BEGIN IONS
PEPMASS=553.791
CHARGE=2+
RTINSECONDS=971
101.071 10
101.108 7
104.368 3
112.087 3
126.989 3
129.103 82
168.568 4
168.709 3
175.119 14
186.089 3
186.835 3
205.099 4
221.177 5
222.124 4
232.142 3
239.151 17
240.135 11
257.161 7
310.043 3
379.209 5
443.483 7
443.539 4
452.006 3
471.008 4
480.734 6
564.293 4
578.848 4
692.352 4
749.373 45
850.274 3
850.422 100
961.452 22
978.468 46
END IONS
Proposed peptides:
1. KQTGGAGQFGR (near certain, 99%)
Elemental formula: C46H75N17O15
Calculated monoisotopic mass: 1105.5629 Da
Backbone bonds with an ion: 8 of 10
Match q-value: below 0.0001
Annotated peaks: 850.422 (y9), 978.468 (y10), 749.373 (y8), 961.452 (y10-17), 239.151 (b2-18), 175.119 (y1), 240.135 (b2-17), 101.071 (Q immonium), 257.161 (b2), 101.108 (a1), 480.734 (y10-18^2), 379.209 (y3), 692.352 (y7), 564.293 (y5), 205.099 (internal FG), 186.089 (internal GQ), 112.087 (R-17 immonium), 232.142 (y2)

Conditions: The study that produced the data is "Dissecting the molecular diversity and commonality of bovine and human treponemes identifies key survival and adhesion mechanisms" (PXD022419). Conditions of this sample: material: cell pellet. Peptides were generated by digestion with trypsin. Acquisition was done on Q Exactive.